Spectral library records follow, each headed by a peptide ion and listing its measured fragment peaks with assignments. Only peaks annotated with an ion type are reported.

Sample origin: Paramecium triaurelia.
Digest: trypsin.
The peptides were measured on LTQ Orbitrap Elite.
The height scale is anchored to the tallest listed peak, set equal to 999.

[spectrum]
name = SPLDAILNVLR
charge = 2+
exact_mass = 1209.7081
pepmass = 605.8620
      m/z      相対強度        帰属
  157.097       238      a(2)
  175.118        52      y(1)
  185.092       280      b(2)
  211.144        54 internal-PL
  229.118        36 internal-LD
  280.165        49   b(3)-18
  288.203        33      y(2)
  298.176       113      b(3)
  300.153        42 internal-LDA
  326.170       113 internal-PLD
  341.218        82 internal-ILN
  397.207        67 internal-PLDA
  413.202       215      b(4)
  456.244        43      a(5)
  466.229        48   b(5)-18
  484.239       182      b(5)
  501.314       180      y(4)
  510.293        31 internal-PLDAI
  562.346       303   y(10)^2
  596.856        41    p-18^2
  597.321        77      b(6)
  614.398       511      y(5)
  727.483       395      y(6)
  798.520       489      y(7)
  913.546       999      y(8)
 1026.631       509      y(9)
ID confidence: near certain, 99%

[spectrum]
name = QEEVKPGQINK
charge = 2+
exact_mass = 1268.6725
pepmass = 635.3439
      m/z      相対強度        帰属
  147.112        23      y(1)
  230.113        29      a(2)
  241.082        30   b(2)-17
  244.129        14   y(2)-17
  258.108        48      b(2)
  261.155        67      y(2)
  370.123        48   b(3)-17
  374.239        21      y(3)
  387.150        56      b(3)
  392.737        11    y(7)^2
  396.223        13 internal-PGQI
  486.219        26      b(4)
  497.788        15 y(9)-18^2
  506.792        23    y(9)^2
  553.283        22 b(10)-18^2
  559.321        11      y(5)
  562.293        23   b(10)^2
  571.313        28   y(10)^2
  596.304        24   b(5)-18
  626.334       999    p-18^2
  639.347        23   y(6)-17
  656.373       242      y(6)
  784.468        95      y(7)
  879.425        17   b(8)-17
  883.537        45      y(8)
  992.510        21   b(9)-17
 1009.534        16      b(9)
 1012.580        73      y(9)
 1123.579        17     b(10)
 1141.617        17     y(10)
ID confidence: near certain, 99%

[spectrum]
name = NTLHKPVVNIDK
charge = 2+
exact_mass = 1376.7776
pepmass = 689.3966
      m/z      相対強度        帰属
  110.071       183 immonium H
  147.113       129      y(1)
  216.096       182      b(2)
  244.129        31   y(2)-18
  251.148        62 internal-LH
  262.138       294      y(2)
  266.161       217 internal-HK
  311.171        83   b(3)-18
  329.182        73      b(3)
  375.223        90      y(3)
  410.239        46 internal-PVVN
  438.246       115      a(4)
  466.240       299      b(4)
  489.267       168      y(4)
  493.774       115 b(9)-17^2
  502.288        89    b(9)^2
  525.309       295    y(9)^2
  558.830        79   b(10)^2
  581.850       184   y(10)^2
  588.333        85      y(5)
  594.335       389      b(5)
  616.343       276   b(11)^2
  766.447        61   y(7)-18
  784.457       999      y(7)
  790.457        88      b(7)
  889.527       120      b(8)
  912.552       499      y(8)
 1003.568       136      b(9)
 1049.611       401      y(9)
 1116.654       154     b(10)
 1162.693        86     y(10)
 1231.679       136     b(11)
ID confidence: near certain, 99%

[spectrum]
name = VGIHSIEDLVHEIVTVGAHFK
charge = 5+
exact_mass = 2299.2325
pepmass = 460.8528
      m/z      相対強度        帰属
  110.071       154 immonium H
  266.123        99 internal-GAH
  280.154       124    y(5)^2
  294.180        73      y(2)
  308.171        96 internal-GIH
  329.686       107    y(6)^2
  380.207        53    y(7)^2
  431.241       108      y(3)
  443.898        57   b(12)^3
  502.276        83      y(4)
  559.298       999      y(5)
  619.334       152   y(11)^2
  658.365       382      y(6)
  665.344       267   b(12)^2
  712.881        65 b(13)-18^2
  721.886       557   b(13)^2
  759.414       239      y(7)
  771.419        94   b(14)^2
  782.928        50   y(14)^2
  847.449        96   y(15)^2
  858.488        56      y(8)
  964.510        79      b(9)
ID confidence: near certain, 99%

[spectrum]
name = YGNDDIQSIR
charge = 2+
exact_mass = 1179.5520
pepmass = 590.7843
      m/z      相対強度        帰属
  136.076       999 immonium Y
  172.073        22 internal-GN
  175.119       112      y(1)
  193.097       102      a(2)
  202.082        14 internal-ND-28
  221.092       216      b(2)
  230.077        51 internal-ND
  335.135        68      b(3)
  345.104        39 internal-NDD
  375.235       266      y(3)
  433.135        24   b(4)-17
  450.162        62      b(4)
  486.266        51   y(4)-17
  503.291       396      y(4)
  548.164        64   b(5)-17
  565.192        49      b(5)
  582.273        28    p-17^2
  616.377       230      y(5)
  661.249        14   b(6)-17
  731.405       227      y(6)
  846.433       231      y(7)
  943.450        41   y(8)-17
  960.475       236      y(8)
 1000.471       121   y(9)-17
 1017.496       510      y(9)
ID confidence: near certain, 99%